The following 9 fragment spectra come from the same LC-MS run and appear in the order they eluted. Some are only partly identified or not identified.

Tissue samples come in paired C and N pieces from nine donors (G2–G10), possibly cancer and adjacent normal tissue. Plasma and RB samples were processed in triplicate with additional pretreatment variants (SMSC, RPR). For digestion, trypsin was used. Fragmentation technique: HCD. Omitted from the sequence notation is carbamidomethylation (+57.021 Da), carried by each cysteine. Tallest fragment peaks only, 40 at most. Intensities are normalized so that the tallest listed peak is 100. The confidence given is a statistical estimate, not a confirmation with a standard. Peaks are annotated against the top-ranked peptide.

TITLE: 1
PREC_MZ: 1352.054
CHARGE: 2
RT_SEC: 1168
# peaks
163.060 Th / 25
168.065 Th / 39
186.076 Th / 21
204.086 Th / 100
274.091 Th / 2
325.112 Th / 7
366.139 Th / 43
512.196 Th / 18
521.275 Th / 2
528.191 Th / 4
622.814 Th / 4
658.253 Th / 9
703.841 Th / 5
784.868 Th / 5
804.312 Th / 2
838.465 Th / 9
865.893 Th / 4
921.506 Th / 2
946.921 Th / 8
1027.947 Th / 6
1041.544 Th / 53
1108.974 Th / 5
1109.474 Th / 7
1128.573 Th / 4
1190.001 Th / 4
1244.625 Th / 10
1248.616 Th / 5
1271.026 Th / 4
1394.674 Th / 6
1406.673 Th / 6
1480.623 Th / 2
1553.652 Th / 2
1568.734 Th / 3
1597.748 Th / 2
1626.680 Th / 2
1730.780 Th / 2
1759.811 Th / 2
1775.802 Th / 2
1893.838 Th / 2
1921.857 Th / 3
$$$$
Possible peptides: no confident match
Precursor neutral mass: 2702.093 Da

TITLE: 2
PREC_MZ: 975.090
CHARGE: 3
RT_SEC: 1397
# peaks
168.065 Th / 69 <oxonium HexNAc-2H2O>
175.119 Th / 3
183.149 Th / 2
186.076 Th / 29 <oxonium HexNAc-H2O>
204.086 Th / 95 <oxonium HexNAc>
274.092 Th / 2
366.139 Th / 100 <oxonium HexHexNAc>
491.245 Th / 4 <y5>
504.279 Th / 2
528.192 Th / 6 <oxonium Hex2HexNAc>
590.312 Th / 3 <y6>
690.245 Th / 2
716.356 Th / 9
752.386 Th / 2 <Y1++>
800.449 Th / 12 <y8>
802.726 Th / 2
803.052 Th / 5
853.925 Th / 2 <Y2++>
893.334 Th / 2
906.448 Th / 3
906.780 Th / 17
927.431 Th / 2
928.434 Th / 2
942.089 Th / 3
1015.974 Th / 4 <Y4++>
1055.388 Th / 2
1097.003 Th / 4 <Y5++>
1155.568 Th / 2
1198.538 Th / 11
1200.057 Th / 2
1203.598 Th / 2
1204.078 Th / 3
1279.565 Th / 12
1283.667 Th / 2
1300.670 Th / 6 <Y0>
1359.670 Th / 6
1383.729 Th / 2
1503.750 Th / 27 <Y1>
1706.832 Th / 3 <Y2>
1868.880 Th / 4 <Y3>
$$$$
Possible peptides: {"LN[+1622.5816]GTDPIVAADSK": 0.90}
Modified residues: an N-glycan of composition HexNAc4Hex5 on N2; Precursor neutral mass: 2922.248 Da

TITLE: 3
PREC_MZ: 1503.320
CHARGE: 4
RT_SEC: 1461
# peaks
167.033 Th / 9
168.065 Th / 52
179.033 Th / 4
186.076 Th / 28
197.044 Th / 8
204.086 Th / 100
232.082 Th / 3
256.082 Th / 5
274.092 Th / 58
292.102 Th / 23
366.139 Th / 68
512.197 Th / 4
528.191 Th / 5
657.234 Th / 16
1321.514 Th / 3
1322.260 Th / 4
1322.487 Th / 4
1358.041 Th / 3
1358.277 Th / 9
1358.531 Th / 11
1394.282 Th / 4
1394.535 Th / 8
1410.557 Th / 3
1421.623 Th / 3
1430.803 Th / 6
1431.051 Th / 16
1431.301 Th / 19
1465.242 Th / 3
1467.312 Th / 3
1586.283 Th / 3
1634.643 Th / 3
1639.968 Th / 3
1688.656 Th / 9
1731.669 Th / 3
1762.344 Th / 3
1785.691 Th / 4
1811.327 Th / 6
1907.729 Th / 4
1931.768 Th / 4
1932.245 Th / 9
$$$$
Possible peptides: no confident match
Precursor neutral mass: 6009.251 Da

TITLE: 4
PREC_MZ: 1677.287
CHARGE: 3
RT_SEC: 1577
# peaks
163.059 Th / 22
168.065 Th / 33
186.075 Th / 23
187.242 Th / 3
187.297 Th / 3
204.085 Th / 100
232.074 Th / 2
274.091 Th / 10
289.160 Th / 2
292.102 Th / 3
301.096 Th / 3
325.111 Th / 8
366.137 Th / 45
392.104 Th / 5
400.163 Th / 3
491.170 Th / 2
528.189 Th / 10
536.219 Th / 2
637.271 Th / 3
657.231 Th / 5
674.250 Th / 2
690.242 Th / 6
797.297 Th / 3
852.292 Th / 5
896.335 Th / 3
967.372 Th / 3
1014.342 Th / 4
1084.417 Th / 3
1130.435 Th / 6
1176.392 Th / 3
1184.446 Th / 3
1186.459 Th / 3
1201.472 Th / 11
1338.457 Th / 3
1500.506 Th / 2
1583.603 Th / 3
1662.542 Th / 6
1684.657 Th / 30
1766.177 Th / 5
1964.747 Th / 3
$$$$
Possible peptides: not identified
Precursor neutral mass: 5028.839 Da

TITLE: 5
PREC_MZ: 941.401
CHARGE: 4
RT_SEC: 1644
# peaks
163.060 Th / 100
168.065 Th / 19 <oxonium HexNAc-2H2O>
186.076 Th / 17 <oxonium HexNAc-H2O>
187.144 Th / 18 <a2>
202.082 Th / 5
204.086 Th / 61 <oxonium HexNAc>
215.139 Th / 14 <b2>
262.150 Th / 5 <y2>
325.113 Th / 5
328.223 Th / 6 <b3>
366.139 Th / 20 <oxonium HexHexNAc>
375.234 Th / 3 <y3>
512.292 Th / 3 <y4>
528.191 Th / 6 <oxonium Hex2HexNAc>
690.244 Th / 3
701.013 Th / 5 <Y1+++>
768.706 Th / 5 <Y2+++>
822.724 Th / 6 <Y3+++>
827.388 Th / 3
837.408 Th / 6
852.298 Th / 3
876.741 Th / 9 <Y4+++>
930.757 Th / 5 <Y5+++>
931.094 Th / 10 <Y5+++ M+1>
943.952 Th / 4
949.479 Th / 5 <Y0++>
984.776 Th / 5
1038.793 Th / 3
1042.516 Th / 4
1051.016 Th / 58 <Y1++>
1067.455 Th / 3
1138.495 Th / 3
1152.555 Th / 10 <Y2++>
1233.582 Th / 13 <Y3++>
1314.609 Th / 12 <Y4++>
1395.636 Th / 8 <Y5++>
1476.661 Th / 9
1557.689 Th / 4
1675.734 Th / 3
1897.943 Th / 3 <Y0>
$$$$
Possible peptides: {"TILVDNNTWNNTHISR with an N-glycan of composition HexNAc2Hex9 (+1864.634 Da) (unlocalised)": 0.90}
Precursor neutral mass: 3761.575 Da

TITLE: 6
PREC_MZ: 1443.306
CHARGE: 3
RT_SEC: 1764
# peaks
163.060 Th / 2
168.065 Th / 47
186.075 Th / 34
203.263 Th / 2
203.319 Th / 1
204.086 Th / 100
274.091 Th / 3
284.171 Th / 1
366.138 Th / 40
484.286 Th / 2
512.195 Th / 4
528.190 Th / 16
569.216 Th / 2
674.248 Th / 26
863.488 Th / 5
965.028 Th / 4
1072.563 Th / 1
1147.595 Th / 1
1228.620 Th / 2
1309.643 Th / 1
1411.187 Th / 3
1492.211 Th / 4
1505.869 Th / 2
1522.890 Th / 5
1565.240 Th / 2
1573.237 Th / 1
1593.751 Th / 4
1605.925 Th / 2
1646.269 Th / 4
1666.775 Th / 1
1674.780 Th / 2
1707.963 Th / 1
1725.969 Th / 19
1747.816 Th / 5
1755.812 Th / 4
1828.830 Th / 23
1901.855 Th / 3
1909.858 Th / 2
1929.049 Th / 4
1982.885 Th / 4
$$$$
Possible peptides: unidentified
Precursor neutral mass: 4326.896 Da

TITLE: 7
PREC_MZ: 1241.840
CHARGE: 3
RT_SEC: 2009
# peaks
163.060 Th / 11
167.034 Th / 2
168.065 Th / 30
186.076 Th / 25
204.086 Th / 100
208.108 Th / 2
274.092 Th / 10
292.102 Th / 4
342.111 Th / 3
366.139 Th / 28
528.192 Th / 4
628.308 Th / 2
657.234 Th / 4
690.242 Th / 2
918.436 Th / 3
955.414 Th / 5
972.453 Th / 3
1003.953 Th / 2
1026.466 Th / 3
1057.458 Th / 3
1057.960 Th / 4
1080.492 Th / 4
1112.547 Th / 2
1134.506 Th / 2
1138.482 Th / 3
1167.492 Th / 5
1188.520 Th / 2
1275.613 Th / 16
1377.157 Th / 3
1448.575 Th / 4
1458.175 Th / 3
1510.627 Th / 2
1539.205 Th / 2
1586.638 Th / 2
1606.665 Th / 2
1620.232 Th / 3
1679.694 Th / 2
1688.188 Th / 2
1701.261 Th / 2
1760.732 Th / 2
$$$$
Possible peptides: no peptide assigned
Precursor neutral mass: 3722.498 Da

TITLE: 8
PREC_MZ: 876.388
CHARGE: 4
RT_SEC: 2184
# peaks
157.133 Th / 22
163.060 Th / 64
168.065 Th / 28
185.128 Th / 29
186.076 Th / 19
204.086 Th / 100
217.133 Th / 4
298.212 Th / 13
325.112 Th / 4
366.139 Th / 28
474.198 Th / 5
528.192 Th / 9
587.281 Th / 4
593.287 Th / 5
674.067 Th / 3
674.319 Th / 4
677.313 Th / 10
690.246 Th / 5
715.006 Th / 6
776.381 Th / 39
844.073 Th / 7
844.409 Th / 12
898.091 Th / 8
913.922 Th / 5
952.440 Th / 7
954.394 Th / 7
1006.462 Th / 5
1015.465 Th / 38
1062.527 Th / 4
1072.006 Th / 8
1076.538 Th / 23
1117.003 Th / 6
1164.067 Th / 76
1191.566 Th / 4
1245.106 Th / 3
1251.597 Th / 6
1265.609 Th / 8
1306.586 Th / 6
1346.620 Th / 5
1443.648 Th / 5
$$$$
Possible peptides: no peptide assigned
Precursor neutral mass: 3501.523 Da

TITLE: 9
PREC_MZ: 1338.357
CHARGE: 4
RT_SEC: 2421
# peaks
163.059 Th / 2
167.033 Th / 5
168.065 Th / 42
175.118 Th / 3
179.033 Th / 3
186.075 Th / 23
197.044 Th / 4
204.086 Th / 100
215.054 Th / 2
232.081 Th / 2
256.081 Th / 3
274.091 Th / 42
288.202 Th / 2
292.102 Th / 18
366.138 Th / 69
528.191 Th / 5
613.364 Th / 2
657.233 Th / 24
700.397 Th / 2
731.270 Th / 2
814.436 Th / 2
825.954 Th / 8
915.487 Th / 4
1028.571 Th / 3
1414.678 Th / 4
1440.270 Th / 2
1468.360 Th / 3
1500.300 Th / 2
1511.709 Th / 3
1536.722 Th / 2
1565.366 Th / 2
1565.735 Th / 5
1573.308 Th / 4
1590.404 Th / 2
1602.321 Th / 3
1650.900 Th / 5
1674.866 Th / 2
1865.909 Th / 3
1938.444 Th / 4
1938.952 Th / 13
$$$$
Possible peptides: unassigned
Precursor neutral mass: 5349.399 Da